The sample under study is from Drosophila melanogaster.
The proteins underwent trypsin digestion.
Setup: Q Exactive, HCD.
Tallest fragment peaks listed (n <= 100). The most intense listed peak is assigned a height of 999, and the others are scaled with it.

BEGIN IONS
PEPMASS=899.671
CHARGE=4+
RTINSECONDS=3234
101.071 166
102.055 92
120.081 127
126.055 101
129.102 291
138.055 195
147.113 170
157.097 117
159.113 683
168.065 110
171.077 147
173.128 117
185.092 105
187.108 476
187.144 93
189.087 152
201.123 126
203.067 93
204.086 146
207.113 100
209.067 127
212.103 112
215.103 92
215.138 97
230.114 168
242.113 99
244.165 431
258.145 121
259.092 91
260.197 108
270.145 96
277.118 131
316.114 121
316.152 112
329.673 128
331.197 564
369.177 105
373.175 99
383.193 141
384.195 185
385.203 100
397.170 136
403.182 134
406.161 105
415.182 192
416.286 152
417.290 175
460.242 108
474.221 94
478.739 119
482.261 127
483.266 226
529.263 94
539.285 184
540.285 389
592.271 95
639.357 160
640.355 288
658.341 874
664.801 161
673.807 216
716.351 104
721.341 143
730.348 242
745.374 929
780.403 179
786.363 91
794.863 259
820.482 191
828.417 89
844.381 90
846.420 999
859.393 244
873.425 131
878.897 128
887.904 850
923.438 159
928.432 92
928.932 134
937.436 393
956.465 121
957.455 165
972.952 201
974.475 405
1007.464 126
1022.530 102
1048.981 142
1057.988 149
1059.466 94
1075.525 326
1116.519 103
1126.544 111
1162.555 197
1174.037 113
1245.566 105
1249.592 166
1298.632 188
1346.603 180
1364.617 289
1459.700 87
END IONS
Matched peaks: imm Q 101.071; imm E 102.055; y1-H2O 129.102; y1 147.113; y3-H2O²⁺ 157.097; a2 159.113; int. ST-H2O 171.077; int. TV-CO 173.128; int. SP 185.092; b2 187.108; int. TI-CO 187.144; int. ST 189.087; int. TV 201.123; int. DS 203.067; int. TQ-H2O 212.103; int. VD 215.103; int. TI 215.138; int. TQ 230.114; y2 244.165; b3 258.145; int. EE 259.092; int. EEG 316.114; int. TVD 316.152; y6²⁺ 329.673; y3 331.197; b4 373.175; int. STVD 403.182; int. EEGV 415.182; y4 460.242; y9-H2O²⁺ 478.739; y10-H2O²⁺ 529.263; b16³⁺ 592.271; y6 658.341; b12-H2O²⁺ 664.801; b12²⁺ 673.807; b13-H2O²⁺ 721.341; b13²⁺ 730.348; y7 745.374; b14-NH3²⁺ 786.363; b14²⁺ 794.863; y8-H2O 828.417; y8 846.420; b15²⁺ 859.393; b8 873.425; b16-H2O²⁺ 878.897; b16²⁺ 887.904; b17-H2O²⁺ 928.432; b17-NH3²⁺ 928.932; b17²⁺ 937.436; y9-H2O 956.465; y9-NH3 957.455; b18²⁺ 972.952; y9 974.475; b19-H2O²⁺ 1007.464; b20-H2O²⁺ 1057.988; y10 1075.525; b10 1116.519; y11 1162.555; b22²⁺ 1174.037; b11 1245.566; y12 1249.592; b12 1346.603; y13 1364.617; b13 1459.700
First choice: SVADKKEDNEETIEEGVASTVDSSTQTSPTESPK
Chance of being right: 99%
Modified residues: none
Formula: C146H239N39O66
Intensity explained: 73%
Bonds covered: 25 of 33
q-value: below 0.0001
Observed mass: 3594.655 Da